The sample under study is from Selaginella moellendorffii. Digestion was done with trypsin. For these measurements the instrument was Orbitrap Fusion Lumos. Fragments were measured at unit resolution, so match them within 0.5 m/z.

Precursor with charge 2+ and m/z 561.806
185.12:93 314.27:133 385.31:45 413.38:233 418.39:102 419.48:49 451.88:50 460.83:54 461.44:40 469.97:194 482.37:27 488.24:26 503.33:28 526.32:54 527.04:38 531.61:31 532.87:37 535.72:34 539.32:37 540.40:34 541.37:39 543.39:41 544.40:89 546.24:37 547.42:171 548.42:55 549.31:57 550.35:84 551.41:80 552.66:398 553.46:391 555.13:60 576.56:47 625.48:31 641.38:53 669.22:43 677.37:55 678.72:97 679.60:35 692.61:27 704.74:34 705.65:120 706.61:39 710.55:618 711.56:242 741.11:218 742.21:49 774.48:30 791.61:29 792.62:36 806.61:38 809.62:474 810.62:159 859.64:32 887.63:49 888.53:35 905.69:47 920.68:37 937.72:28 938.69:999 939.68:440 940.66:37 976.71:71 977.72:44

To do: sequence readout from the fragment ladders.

Given a precursor m/z of 561.806 and a charge of 2+, the neutral mass equals 1121.597 Da.

The y ladder begins at 19.018 (water plus a proton) and is read from the C-terminus:
y? 418.39: +399.37 = an unassigned stretch
y? 547.42: +129.03 = E
y? 710.55: +163.13 = Y
y? 809.62: +99.07 = V
y? 938.69: +129.07 = E
Step from the final y ion to the whole peptide (MH+): 183.91 = tentatively A + L/I, or P + S, order unknown

For the b series, read from the N-terminus and start from a proton (1.007):
b2 185.12: +184.11 = tentatively A + L/I, or P + S, order unknown
b3 314.27: +129.15 = E
b4 413.38: +99.11 = V
b5 576.56: +163.18 = Y
b6 705.65: +129.09 = E
b7 806.61: +100.96 = T
b8 905.69: +99.08 = V
b9 976.71: +71.02 = A
Last b ion to whole peptide (MH+, less water): 127.88 = K/Q

Reading, N- to C-terminus: (184.11 Da)EVYETVA(K/Q) (unresolved stretches are given as masses).

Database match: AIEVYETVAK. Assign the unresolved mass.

Gap 184.11 -> AI (184.121)
Total: 1121.597 Da calculated, 1121.597 Da from the precursor.

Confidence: 0.99
Annotation:
185.12,b2
314.27,b3
385.31,a4
413.38,b4
418.39,y4
469.97,y8^2
547.42,y5
552.66,parent-18^2
576.56,b5
692.61,y6-18
705.65,b6
706.61,b6 isotope
710.55,y6
711.56,y6 isotope
791.61,y7-18
792.62,y7-17
806.61,b7
809.62,y7
810.62,y7 isotope
887.63,b8-18
888.53,b8-18 isotope
905.69,b8
920.68,y8-18
938.69,y8
939.68,y8 isotope
976.71,b9
977.72,b9 isotope